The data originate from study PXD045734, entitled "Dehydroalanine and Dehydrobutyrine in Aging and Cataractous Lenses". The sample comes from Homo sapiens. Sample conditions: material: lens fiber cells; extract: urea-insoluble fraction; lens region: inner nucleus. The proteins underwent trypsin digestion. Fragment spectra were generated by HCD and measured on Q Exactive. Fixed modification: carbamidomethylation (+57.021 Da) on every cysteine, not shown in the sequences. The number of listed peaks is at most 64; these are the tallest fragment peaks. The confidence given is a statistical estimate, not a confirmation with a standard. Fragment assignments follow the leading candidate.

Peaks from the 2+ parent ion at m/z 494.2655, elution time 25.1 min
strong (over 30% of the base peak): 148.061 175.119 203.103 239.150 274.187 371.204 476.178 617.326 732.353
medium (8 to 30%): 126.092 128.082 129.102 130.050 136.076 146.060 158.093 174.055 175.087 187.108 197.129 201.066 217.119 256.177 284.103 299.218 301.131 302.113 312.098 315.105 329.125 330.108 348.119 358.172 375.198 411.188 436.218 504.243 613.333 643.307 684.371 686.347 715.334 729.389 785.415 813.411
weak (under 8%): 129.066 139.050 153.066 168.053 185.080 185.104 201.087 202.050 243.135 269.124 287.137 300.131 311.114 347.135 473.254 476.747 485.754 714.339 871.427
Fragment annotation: y5 617.33 | b3 371.20 | y1 175.12 | b2-NH3 239.15 | y6 732.35 | b2 256.18 | y3 375.20 | b7 813.41 | y1-NH3 158.09 | b5 613.33 | a7 785.42 | y4 504.24 | y3-NH3 358.17 | y7-NH3++ 436.22 | b6 684.37 | int LE 243.14 | y2-NH3 287.14 | y7-NH3 871.43 | int EA 201.09 | y6-H2O 714.34 | p-NH3++ 485.75
Putative peptide: VRDLEAER
Match confidence: secure, 99%
Mods: none | Theoretical neutral mass: 986.5145 Da | Mass error: +2.0 ppm | Bond coverage: 6 of 7 | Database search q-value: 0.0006 | Protein: Filensin (BFSP1, Q12934) | Position in protein: 99-106 | Taxon: Homo sapiens